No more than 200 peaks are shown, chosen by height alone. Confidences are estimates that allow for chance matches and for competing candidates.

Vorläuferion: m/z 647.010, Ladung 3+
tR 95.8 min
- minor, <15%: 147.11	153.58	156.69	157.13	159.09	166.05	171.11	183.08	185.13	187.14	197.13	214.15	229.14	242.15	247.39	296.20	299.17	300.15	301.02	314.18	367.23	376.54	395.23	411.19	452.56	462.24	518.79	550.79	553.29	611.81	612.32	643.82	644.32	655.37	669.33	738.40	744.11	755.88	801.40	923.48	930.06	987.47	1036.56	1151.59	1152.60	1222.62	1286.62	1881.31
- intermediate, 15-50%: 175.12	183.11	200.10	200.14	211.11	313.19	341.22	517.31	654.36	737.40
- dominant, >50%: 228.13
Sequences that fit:
#1 LNLAQIADLWM(+15.99)HGSVVR	99%
Modifications: oxidation on M11
Calculated monoisotopic mass: 1938.0146 Da
Matched intensity: 71%
Bond coverage: 9 of 16
From protein: 6-phosphogluconate dehydrogenase (Decarboxylating) (gnd, A0A0K2GAZ1)
Residues: 199-215
Organism: Nitrospira moscoviensis
Neutral mass: 1938.008 Da
Ion assignments: b2 (228.13) | y6 (654.36) | y7-CH4SO (737.40) | int. AQ (200.10) | b3 (341.22) | y5 (517.31) | y1 (175.12) | a2 (200.14) | b2-NH3 (211.11) | int. LAQ (313.19) | imm W (159.09) | y7 (801.40) | y13-NH3++ (755.88) | y7-CH4SO isotope (738.40) | y8-CH4SO (923.48) | int. QI (242.15) | int. QI-CO (214.15) | y11++ (643.82) | y11 (1286.62) | int. IAD (300.15) | int. LA-CO (157.13) | y10-CH4SO (1151.59) | y6 isotope (655.37) | y11++ isotope (644.32) | b2 isotope (229.14) | y10-CH4SO isotope (1152.60) | b4-NH3 (395.23) | y9++ (550.79) | y8 (987.47) | y11-CH4SO++ (611.81) | y9-CH4SO++ (518.79) | int. LA (185.13) | int. NLA (299.17)

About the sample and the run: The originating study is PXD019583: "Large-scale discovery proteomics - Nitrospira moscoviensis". The analysed material came from Nitrospira moscoviensis. Sample conditions: run type: fraction series; strain: M-1; genome: NZ_CP011801.1; material: cells; medium: NOB mineral salts medium with nitrite; setting: membrane bioreactor, steady state; extract: soluble protein fraction, high pH reversed-phase fractionated; fraction: high pH fraction 8. Proteolytic enzyme: trypsin. The experiment used Q Exactive as its mass spectrometer.